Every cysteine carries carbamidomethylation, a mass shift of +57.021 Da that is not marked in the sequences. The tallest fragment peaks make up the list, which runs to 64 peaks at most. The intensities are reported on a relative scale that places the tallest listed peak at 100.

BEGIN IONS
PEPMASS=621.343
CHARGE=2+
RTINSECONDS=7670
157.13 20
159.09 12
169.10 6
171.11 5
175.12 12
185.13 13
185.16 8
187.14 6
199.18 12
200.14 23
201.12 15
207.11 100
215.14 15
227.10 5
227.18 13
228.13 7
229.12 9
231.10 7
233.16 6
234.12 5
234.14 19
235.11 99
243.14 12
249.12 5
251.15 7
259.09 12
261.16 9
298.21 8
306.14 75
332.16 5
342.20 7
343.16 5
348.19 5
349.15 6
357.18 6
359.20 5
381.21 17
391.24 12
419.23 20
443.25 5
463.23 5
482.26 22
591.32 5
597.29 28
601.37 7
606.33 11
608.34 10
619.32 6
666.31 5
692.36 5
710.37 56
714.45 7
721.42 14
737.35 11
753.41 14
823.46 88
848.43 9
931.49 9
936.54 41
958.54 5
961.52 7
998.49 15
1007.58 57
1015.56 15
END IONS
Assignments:
a2	207.11
b2	235.11
y7	823.46
b3	306.14
y9	1007.58
y6	710.37
y8	936.54
y5	597.29
y4	482.26
b4	419.23
int AI-CO	157.13
y2	234.14
y3	381.21
int LD-CO	201.12
int IL	227.18
int AI	185.13
a4	391.24
int IL-CO	199.18
int LD	229.12
int AIL	298.21
int LLD	342.20
y6-H2O	692.36
int YAI	348.19
int LLDT	443.25
int TF	249.12
First choice: AYAILLDTFSK [0.99]
Calculated mass: 1240.6703 Da
Explained intensity: 69%
Bonds covered: 8 of 10
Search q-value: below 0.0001
Source protein: N-(5'-phosphoribosyl)anthranilate isomerase (trpF, O67853)
Position in protein: 118-128
Species: Aquifex aeolicus
Neutral mass: 1240.671 Da
Order not shown by the fragments: A1-Y2, S10-K11

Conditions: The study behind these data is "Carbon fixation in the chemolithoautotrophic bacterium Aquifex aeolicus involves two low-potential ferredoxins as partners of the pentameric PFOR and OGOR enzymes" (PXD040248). The origin of the sample is Aquifex aeolicus. Conditions of this sample: strain: VF5; material: cells; medium: SME mineral medium with thiosulfate under H2/CO2; time: late exponential phase; extract: total protein extract (5% SDS), S-Trap digestion. Digested with trypsin. Note that the data were acquired on Q Exactive with HCD fragmentation.